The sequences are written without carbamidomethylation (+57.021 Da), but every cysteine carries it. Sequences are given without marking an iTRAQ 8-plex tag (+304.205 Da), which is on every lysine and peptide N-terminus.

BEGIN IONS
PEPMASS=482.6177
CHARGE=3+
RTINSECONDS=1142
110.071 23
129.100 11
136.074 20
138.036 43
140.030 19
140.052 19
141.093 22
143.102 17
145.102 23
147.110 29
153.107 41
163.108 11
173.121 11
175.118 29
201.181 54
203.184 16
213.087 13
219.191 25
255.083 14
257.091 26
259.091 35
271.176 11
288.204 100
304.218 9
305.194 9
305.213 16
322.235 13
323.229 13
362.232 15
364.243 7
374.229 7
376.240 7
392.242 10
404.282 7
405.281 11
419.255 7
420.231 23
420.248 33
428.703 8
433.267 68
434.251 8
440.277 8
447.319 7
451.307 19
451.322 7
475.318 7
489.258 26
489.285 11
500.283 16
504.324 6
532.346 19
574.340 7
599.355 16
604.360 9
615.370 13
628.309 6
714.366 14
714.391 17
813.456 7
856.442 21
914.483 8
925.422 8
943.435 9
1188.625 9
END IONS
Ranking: {"QVTVDVPDIR": 0.99}
Modifications: only the fixed ones | Elemental formula: C56[13C]7H108N17[15N]O20 | Error: +8.3 ppm | Bonds covered: 8 of 9 | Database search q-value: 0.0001 | Order not fixed by the main ion series: P7-D8
Annotation: y1 175.118; y2 288.204; y4 500.283; y5 599.355; y6 714.366; y7 813.456; y8 914.483; b1 433.267; b2 532.346; y2-NH3 271.176; b3-H2O 615.370; a1 405.281; intact tag 305.213

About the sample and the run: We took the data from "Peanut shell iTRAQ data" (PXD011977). Sampled organism(s): Arachis hypogaea. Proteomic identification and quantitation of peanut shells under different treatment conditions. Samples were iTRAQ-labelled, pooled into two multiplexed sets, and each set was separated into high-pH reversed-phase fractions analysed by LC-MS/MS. Sample conditions: run type: fraction series; material: shell; extract: high-pH reversed-phase peptide fraction; itraq channels: mixed treatment conditions. Proteins were cut into peptides with trypsin. MS instrument: TripleTOF 5600.